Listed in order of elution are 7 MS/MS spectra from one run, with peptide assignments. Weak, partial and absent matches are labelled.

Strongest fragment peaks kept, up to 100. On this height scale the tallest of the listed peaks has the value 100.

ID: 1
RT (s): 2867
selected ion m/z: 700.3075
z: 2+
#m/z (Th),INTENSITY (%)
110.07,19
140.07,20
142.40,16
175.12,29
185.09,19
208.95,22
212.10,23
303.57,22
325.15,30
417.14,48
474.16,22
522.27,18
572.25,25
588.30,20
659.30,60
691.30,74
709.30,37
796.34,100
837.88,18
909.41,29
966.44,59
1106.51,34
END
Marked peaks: 796.34 (y6), 691.30 (b7), 966.44 (y8), 417.14 (b4-NH3), 709.30 (y5), 909.41 (y7), 175.12 (y1), 212.10 (b2-H2O), 474.16 (b5-NH3)
Best match: QTGM[Oxidation]GISNMW[Dioxidation]AR, 25% or QTGM[Oxidation]GISNM[Dioxidation]WAR, 15%

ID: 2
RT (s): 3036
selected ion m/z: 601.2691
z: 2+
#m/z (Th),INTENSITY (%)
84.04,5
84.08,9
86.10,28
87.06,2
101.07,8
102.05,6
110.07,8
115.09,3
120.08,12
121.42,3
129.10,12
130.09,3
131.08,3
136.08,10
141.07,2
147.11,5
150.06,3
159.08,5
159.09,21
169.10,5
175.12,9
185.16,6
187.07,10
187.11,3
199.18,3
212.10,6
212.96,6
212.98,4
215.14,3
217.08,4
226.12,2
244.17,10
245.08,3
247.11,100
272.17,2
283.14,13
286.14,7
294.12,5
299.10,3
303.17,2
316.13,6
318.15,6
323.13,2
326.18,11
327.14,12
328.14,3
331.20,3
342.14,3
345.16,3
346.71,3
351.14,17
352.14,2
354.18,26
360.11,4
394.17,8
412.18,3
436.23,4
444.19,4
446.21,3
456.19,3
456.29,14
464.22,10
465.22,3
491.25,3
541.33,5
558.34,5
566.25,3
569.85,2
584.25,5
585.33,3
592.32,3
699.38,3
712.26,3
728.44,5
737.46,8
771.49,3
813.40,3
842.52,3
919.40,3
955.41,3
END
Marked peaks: 247.11 (y2), 354.18 (internal PGGAA), 159.09 (Imm-W), 283.14 (internal QPG), 327.14 (b3-H2O), 101.07 (Imm-Q), 102.05 (Imm-E), 318.15 (y3), 212.10 (internal PGG), 84.04 (Imm-E-H2O), 159.08 (b2), 584.25 (b5-H2O), 444.19 (internal WEQ), 955.41 (b10), 345.16 (b3), 412.18 (internal EQPG), 456.19 (b4-H2O), 446.21 (y5), 131.08 (a2), 150.06 (y1), 141.07 (b2-H2O)
Best match: GTWEQPGGAAPM, 99%

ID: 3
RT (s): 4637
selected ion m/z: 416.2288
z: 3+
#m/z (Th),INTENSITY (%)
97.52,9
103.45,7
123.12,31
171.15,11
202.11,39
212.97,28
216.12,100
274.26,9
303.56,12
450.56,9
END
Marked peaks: no assignments
Best match: no reliable match

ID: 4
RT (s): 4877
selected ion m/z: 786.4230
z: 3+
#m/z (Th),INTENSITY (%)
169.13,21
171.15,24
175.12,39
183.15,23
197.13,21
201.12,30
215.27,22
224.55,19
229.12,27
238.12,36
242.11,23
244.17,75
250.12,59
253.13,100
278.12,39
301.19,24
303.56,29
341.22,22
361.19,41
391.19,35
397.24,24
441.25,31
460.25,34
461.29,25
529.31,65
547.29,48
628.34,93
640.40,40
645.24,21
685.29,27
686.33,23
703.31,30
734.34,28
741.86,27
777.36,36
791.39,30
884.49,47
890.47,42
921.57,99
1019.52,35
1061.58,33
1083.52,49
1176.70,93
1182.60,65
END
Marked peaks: 921.57 (y9), 1176.70 (y12), 244.17 (y2), 640.40 (y6), 703.31 (b6), 685.29 (b6-H2O), 461.29 (y9(2+)), 397.24 (internal PSIV)
Best match: QEMSLNPPPSVPSAPALPSIVPK selected as M+1, 60%

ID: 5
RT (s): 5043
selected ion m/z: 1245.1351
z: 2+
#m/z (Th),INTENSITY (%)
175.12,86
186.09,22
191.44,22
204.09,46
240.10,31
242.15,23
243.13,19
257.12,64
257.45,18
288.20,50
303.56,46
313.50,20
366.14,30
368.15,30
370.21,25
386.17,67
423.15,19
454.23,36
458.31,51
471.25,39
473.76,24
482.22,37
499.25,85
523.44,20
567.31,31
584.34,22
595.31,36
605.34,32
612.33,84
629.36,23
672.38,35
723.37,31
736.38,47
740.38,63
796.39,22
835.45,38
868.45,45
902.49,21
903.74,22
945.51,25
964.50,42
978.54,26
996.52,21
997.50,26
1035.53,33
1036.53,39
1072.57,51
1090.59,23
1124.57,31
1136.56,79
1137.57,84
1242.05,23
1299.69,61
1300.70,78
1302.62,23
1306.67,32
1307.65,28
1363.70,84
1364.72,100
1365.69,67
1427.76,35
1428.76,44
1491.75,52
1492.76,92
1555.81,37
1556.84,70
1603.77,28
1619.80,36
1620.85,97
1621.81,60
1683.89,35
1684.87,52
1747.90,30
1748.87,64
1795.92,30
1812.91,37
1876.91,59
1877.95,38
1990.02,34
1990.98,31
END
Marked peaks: 1492.76 (y14 13C), 175.12 (y1), 499.25 (b5), 1137.57 (y10 13C), 612.33 (b6), 1363.70 (y13), 1136.56 (y10), 386.17 (b4), 1748.87 (y16), 257.12 (b3), 740.38 (b7), 1876.91 (y17), 1684.87 (y16-CH4SO), 1491.75 (y14), 458.31 (y4), 1072.57 (y10-CH4SO), 288.20 (y2), 736.38 (y6), 868.45 (b8), 1428.76 (y14-CH4SO 13C), 964.50 (y8), 1036.53 (y9 13C), 471.25 (a5), 835.45 (y7), 1812.91 (y17-CH4SO), 482.22 (b5-NH3), 595.31 (b6-NH3), 672.38 (y6-CH4SO), 1427.76 (y14-CH4SO), 1990.02 (y18), 1035.53 (y9), 1306.67 (y12), 605.34 (y5), 240.10 (b3-NH3), 723.37 (b7-NH3), 368.15 (b4-H2O), 1603.77 (y15-NH3), 997.50 (b9), 370.21 (internal LQQ), 242.15 (internal LQ), 584.34 (a6), 243.13 (internal EL)
Best match: AGQELLQQQ[Deamidated]QGGITAEVMM[Oxidation]GILR selected as M+1, 30% or AGQELLQQQQ[Deamidated]GGITAEVMM[Oxidation]GILR selected as M+1, 30% or AGQELLQQQQGGITAEVMM[Oxidation]GILR selected as M+2, 20% or AGQELLQQ[Deamidated]QQGGITAEVMM[Oxidation]GILR selected as M+1, 10%

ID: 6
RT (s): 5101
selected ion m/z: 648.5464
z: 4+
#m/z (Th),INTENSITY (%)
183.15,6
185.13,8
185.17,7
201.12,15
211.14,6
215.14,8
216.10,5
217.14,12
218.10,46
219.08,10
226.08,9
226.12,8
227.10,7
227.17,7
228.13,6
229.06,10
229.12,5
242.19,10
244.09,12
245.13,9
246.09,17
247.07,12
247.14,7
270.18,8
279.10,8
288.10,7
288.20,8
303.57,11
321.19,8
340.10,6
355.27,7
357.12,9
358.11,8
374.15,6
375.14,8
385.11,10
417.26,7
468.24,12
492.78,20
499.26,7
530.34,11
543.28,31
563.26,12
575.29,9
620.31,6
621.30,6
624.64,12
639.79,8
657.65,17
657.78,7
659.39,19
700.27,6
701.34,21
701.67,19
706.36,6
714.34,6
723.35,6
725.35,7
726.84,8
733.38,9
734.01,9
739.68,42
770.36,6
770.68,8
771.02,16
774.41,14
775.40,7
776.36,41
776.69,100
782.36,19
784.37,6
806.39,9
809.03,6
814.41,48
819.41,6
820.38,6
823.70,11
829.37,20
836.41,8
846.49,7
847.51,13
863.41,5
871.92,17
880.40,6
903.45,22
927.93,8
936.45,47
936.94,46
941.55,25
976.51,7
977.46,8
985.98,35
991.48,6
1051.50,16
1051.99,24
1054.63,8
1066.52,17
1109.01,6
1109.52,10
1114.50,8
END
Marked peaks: 468.24 (y8(2+)), 563.26 (y5), 575.29 (y10(2+)), 725.35 (y12(2+)), 499.26 (y5-CH4SO)
Best match: DGGPEQ[Deamidated]FVFYYHVDPFKPM[Oxidation]SGR selected as M+1, 20% or DGGPEQFVFYYHVDPFKPM[Oxidation]SGR selected as M+2, 5%

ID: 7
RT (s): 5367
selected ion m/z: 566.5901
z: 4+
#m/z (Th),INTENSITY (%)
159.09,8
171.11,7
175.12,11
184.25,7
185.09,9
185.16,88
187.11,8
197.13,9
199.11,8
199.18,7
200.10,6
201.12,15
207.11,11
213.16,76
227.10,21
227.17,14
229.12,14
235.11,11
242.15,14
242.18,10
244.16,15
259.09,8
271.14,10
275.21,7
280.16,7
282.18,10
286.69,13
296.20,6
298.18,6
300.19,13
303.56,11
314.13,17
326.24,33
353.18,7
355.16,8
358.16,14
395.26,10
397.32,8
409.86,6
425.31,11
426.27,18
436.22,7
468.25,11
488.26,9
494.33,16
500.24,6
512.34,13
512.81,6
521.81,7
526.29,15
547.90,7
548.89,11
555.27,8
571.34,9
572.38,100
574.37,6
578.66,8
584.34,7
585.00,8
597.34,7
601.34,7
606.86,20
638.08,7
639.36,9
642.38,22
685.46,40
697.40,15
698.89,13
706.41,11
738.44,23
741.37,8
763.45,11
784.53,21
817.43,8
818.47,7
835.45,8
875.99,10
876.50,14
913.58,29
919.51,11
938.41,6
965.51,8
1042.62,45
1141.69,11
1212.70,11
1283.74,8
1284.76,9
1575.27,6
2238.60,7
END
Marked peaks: 572.38 (y5), 185.16 (a2), 213.16 (b2), 1042.62 (y9), 685.46 (y6), 326.24 (b3), 913.58 (y8), 738.44 (b7), 642.38 (y12(2+)), 784.53 (y7), 227.10 (internal PE), 606.86 (y11(2+)), 426.27 (internal PSLK), 314.13 (internal SPE), 494.33 (b5-H2O), 697.40 (y13-H2O(2+)), 201.12 (internal SL), 227.17 (internal LL), 358.16 (internal VEE), 876.50 (y16(2+) 13C), 242.15 (internal LQ), 229.12 (internal VE), 512.34 (b5), 286.69 (y5(2+)), 300.19 (internal LVS), 468.25 (internal PELQ), 706.41 (y13(2+)), 1141.69 (y10), 1212.70 (y11), 425.31 (b4), 919.51 (y17(2+)), 242.18 (internal LK), 875.99 (y16(2+)), 271.14 (internal QAA), 282.18 (internal LVS-H2O), 185.09 (internal SP), 571.34 (y10(2+)), 187.11 (internal VS), 1283.74 (y12), 259.09 (internal EE), 199.11 (internal PE-CO), 397.32 (a4), 584.34 (y16(3+)), 275.21 (y2), 818.47 (y15-H2O(2+)), 521.81 (y9(2+)), 199.18 (internal LL-CO), 171.11 (internal AV), 280.16 (internal LPS-H2O), 200.10 (internal QA), 512.81 (y9-H2O(2+)), 298.18 (internal LPS)
Best match: VLLVSPELQAAVEEVLPSLKK selected as M+1, 99%

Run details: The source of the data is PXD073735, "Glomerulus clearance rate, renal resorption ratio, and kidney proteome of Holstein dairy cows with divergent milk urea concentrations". The material is from Bos taurus. The sample: strain: German Holstein; material: kidney cortex and medulla; medium: total mixed ration, 15% crude protein. Proteins were cut into peptides with trypsin. Acquisition instrument: Q Exactive HF.